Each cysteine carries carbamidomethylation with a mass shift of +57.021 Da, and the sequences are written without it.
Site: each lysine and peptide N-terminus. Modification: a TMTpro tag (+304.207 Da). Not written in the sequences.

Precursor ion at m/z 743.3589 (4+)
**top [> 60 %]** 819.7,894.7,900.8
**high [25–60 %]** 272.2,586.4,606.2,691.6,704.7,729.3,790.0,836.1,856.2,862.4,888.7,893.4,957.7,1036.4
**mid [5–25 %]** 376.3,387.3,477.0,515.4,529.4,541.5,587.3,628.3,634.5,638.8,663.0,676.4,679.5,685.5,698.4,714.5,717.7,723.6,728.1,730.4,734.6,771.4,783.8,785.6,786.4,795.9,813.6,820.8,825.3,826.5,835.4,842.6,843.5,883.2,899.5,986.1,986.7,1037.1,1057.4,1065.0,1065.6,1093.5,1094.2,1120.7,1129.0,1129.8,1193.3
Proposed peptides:
1. ASGKEEGGCGQDEGTGGAQAQDPR: 0.99
Calculated monoisotopic mass: 2969.4030 Da
Error: +1.2 ppm
Explained intensity: 34%
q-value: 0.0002
Protein match: Chloride intracellular channel protein 6 (Clic6, Q8BHB9)
Species: Mus musculus
Measured neutral mass: 2969.406 Da
Peak identities:
y2	272.2
b1	376.3
y3	387.3
b4^2	477.0
y4	515.4
y11^2	529.4
b5^2	541.5
y5	586.4
y5 13C	587.3
b6^2	606.2
b7^2	634.5
b8^2	663.0
y6	714.5
b10^2	771.4
y7	785.6
y8	842.6
b12^2	893.4
y9	899.5
b13^2	957.7
b14^2	986.1
b16^2	1065.0
b17^2	1093.5
b18^2	1129.0
b19^2	1193.3

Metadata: The sample was prepared from Mus musculus. Sample details: material: retina; mixed conditions: nine mouse strains at 4, 12 and 18 months, both sexes, plus pooled carrier channel. The digest was prepared with trypsin. The fragmentation method was CID, and the measurements were made on Orbitrap Eclipse. Fragment tolerance: 0.5 m/z.